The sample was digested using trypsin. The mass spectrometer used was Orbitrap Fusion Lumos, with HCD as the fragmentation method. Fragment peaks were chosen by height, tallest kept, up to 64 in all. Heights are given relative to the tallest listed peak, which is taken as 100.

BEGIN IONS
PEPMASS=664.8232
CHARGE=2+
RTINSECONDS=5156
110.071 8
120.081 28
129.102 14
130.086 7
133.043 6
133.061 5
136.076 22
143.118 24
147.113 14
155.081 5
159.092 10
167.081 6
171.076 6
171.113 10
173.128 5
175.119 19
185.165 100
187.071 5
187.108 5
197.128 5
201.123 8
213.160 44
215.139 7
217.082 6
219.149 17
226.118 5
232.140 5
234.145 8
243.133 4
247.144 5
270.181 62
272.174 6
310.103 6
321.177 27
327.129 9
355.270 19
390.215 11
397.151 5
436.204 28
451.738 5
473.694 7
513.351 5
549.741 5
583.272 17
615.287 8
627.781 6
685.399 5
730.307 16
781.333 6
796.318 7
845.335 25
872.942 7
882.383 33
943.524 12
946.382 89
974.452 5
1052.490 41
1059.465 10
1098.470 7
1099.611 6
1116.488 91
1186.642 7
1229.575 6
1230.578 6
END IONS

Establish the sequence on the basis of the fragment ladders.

Precursor neutral mass is 1327.632 Da (m/z 664.8232, charge state 2+).

With water plus a proton (19.018) as the starting point, the y ladder from the C-terminus reads:
y1 147.113: +128.095 = K
y2 234.145: +87.032 = S
y3 321.177: +87.032 = S
y4 436.204: +115.027 = D
y5 583.272: +147.068 = F
y6 730.307: +147.035 = M(+15.99)
y7 845.335: +115.028 = D
y8 946.382: +101.047 = T
y9 1059.465: +113.083 = L/I
y10 1116.488: +57.023 = G
y11 1229.575: +113.087 = L/I
Last y -> MH+ (whole peptide): 99.06 = V

b ions: N-terminus first, starting mass one proton (1.007):
b2 213.160: +212.153 = a gap that fits L/I + V (order open)
b3 270.181: +57.021 = G

The peptide comes out as VLGITDM(ox)FDSSK, calculated mass 1327.633 Da. These steps cannot tell L from I.

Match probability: 99%
Peak labels: 147.113 (y1) | 234.145 (y2) | 321.177 (y3) | 436.204 (y4) | 583.272 (y5) | 730.307 (y6) | 845.335 (y7) | 946.382 (y8) | 473.694 (y8²⁺) | 1059.465 (y9) | 1116.488 (y10) | 1229.575 (y11) | 615.287 (y11²⁺) | 213.160 (b2) | 270.181 (b3) | 129.102 (y1-H2O) | 130.086 (y1-NH3) | 781.333 (y7-CH4SO) | 882.383 (y8-CH4SO) | 1052.490 (y10-CH4SO) | 1098.470 (y10-H2O) | 549.741 (y10-H2O²⁺) | 185.165 (a2) | 143.118 (internal-LG-CO) | 171.113 (internal-LG) | 197.128 (internal-IT-H2O) | 215.139 (internal-IT) | 217.082 (internal-TD) | 120.081 (Imm-F) | 1230.578 (y11 13C)